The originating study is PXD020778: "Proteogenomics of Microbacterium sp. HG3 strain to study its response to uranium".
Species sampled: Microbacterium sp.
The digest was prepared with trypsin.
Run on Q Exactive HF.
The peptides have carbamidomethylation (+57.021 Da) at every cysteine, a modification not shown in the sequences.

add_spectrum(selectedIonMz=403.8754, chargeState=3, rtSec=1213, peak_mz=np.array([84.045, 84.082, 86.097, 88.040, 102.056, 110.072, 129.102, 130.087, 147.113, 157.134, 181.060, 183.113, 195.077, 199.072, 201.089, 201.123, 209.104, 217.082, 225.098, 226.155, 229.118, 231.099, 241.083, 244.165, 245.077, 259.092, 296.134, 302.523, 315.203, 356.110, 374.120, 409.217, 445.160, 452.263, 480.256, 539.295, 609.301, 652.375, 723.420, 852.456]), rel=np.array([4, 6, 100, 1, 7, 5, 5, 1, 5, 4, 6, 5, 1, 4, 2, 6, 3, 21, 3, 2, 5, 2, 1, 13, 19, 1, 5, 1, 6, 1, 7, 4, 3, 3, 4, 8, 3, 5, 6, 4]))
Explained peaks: 147.11 = y1 | 244.17 = y2 | 315.20 = y3 | 452.26 = y4 | 539.30 = y5 | 652.38 = y6 | 723.42 = y7 | 852.46 = y8 | 229.12 = b2 | 129.10 = y1-H2O | 130.09 = y1-NH3 | 226.16 = y2-H2O | 201.12 = a2 | 201.09 = int. EA | 209.10 = int. HA | 217.08 = int. DE-CO | 225.10 = int. SH | 231.10 = int. EE-CO | 241.08 = int. EE-H2O | 245.08 = int. DE | 259.09 = int. EE | 296.13 = int. SHA | 356.11 = int. DEE-H2O | 374.12 = int. DEE | 409.22 = int. ALSH | 445.16 = int. DEEA | 84.05 = imm(E-H2O) | 84.08 = imm(K-NH3) | 86.10 = imm(L/I) | 88.04 = imm(D) | 102.06 = imm(E) | 110.07 = imm(H)
Candidate sequences:
- IDEEALSHAPK | 99%
Modified residues: none
Chemical formula: C52H84N14O19
Calculated mass: 1208.6037 Da
Bond coverage: 9 of 10
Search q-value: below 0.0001
Order not fixed by the main ion series: I1-D2